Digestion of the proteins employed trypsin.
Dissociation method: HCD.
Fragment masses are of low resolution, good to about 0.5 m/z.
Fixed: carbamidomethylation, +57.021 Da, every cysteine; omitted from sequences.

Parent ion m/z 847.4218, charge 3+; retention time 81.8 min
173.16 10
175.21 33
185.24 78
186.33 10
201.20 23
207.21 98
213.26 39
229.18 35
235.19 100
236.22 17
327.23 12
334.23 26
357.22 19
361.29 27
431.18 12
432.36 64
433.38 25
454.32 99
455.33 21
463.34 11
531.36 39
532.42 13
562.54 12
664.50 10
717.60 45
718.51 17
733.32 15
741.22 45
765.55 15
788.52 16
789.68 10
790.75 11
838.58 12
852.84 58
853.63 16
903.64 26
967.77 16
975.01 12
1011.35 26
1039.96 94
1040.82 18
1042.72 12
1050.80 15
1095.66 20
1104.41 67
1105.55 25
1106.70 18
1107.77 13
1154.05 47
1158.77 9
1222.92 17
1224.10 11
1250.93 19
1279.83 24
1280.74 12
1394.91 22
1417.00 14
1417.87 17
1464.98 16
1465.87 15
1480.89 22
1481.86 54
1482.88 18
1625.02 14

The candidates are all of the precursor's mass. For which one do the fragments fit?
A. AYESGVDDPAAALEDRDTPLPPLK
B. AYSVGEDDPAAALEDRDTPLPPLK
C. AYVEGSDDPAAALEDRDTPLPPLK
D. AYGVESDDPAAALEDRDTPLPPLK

C fits best.

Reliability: 99%
Explained peaks: y3 at 357.22; y4 at 454.32; y6 at 664.50; y7 at 765.55; y13 at 1464.98; y13^2 at 733.32; y16^2 at 852.84; y18^2 at 967.77; y19^2 at 1011.35; y20^2 at 1039.96; y21^2 at 1104.41; y22^2 at 1154.05; b2 at 235.19; b3 at 334.23; b4 at 463.34; a2 at 207.21; y4 iso1 at 455.33; y13 iso1 at 1465.87